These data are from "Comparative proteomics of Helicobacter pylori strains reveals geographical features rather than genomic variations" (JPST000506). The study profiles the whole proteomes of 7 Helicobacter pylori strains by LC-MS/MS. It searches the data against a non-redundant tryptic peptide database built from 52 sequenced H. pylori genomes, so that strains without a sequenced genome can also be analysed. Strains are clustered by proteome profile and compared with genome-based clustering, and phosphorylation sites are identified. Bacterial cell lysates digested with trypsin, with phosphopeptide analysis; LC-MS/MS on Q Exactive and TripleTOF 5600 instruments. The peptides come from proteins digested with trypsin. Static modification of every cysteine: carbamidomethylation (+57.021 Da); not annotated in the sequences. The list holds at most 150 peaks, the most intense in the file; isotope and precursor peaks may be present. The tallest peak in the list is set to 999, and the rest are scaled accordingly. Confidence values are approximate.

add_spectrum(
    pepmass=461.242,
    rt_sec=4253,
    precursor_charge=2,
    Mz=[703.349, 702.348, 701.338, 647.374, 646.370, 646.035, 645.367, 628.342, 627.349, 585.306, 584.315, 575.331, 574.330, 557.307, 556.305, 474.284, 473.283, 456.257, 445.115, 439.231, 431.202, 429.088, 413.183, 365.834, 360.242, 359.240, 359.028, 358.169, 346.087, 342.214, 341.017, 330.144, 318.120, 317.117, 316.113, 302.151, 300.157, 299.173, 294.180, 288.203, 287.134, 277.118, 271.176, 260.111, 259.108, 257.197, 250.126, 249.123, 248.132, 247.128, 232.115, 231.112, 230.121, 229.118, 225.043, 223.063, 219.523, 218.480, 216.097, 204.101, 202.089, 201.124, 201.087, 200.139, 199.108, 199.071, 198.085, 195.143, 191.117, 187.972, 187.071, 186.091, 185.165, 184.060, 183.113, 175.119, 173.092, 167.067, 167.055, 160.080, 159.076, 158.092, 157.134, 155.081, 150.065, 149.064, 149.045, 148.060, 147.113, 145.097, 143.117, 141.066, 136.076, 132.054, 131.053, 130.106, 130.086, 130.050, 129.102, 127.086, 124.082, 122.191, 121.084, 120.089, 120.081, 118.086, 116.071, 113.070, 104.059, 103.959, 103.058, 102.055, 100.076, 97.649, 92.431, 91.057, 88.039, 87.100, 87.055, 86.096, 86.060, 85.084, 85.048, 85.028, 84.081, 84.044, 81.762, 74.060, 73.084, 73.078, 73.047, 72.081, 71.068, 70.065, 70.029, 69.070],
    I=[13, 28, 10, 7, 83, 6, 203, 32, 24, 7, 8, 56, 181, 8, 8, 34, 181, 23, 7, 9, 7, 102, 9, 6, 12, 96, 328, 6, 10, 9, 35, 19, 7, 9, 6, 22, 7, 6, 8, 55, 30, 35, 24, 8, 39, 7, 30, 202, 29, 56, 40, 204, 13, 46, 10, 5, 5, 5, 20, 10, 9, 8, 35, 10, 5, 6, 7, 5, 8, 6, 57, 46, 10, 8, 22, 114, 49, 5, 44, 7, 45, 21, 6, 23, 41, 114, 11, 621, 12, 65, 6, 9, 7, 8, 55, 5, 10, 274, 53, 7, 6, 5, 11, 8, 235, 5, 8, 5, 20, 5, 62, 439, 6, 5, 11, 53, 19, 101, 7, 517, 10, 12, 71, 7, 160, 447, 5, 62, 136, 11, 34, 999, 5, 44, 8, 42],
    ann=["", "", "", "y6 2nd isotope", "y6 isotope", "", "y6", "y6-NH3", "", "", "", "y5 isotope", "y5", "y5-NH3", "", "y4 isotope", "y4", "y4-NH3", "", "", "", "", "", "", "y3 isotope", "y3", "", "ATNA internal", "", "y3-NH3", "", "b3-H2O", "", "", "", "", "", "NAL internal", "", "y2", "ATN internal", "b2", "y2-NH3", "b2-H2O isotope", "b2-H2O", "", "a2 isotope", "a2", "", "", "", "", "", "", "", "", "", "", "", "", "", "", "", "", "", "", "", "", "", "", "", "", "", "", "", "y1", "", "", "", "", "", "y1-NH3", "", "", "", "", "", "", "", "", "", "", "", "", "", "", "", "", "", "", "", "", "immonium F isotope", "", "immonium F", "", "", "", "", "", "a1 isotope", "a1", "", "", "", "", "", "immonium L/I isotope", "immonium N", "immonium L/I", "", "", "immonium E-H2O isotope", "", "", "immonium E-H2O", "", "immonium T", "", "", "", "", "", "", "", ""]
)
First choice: EFATNALR, almost certain, 99%
Elemental formula: C40H64N12O13 | Explained intensity: 44% | Cleavages seen: 6 of 7 | Residues the ladder does not order: E1-F2